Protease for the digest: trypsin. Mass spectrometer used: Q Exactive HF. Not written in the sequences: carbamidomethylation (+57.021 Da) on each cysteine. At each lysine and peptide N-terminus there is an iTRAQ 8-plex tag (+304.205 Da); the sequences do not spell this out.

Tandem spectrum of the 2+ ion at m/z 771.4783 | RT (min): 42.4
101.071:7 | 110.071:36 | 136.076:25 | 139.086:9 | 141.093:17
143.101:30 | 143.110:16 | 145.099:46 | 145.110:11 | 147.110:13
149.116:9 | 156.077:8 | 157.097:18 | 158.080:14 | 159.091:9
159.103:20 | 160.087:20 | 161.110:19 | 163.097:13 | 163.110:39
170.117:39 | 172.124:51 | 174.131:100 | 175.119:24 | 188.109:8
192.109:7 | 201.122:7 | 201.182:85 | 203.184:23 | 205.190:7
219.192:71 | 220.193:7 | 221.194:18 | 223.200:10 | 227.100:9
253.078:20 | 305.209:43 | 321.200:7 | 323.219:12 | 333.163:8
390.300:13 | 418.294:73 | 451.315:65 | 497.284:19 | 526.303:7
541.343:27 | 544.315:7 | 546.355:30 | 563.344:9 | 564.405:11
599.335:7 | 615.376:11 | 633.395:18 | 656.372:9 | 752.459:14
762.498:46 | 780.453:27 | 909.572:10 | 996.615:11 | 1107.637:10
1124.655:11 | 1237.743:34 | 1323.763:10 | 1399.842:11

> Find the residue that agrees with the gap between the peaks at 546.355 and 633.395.
Peak-to-peak difference 87.040; matches serine (S), residue mass 87.032.

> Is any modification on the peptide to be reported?
None.

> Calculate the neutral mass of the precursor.
(m/z − 1.00728) × 2 = 1540.942 Da.

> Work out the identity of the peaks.
y1+ +K at 451.315, y2+ +L at 564.405, y4+ +PT at 762.498, y5+ +F at 909.572, y6+ +S at 996.615, y7+ +Q at 1124.655, b1+ +I at 418.294, b2+ +Q at 546.355, b3+ +S at 633.395, b4+ +F at 780.453, y7-NH3+ at 1107.637, b3-H2O+ at 615.376, a1+ at 390.300, a4+ at 752.459, imm(Q) at 101.071, tag ion at 305.209

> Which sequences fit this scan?
IQSFPTLK (0.99)

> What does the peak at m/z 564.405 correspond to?
m/z 564.405 represents y2+, namely the last 2 residues (LK), charge 1+.